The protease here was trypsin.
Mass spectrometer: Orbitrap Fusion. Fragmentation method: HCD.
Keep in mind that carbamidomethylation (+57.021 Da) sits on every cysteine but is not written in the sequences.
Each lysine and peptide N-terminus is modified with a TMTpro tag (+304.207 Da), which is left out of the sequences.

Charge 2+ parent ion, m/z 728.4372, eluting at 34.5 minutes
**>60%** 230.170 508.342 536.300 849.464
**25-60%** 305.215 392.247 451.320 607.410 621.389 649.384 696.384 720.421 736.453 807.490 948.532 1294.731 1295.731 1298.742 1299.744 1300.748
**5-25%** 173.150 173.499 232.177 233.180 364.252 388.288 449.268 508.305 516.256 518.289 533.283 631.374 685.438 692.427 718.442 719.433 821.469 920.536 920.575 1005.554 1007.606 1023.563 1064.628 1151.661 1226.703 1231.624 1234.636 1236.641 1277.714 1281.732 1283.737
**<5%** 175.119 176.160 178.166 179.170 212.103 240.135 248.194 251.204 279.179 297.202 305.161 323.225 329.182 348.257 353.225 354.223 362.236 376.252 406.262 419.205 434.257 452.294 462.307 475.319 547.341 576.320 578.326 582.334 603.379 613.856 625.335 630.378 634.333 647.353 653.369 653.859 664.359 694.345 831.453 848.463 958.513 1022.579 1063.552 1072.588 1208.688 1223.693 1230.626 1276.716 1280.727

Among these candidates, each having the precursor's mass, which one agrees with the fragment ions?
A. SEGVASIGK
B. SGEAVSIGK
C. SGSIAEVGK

C
Matched b and y ions stand at 6 for A, 8 for B and 16 for C.

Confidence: very strong, 99%
Peak labels:
tag ion	305.22
internal-GSIA	329.18
a1	364.25
b1	392.25
b2	449.27
y1	451.32
a3	508.31
y2	508.34
b3-H2O	518.29
b3	536.30
y3	607.41
a4	621.39
b4-H2O	631.37
b4	649.38
a5	692.43
y4-H2O	718.44
parent-H2O^2	719.43
b5	720.42
y4	736.45
y5	807.49
a6	821.47
b6-H2O	831.45
b6	849.46
a7	920.54
y6	920.58
b7	948.53
b8	1005.55
y7	1007.61
y8	1064.63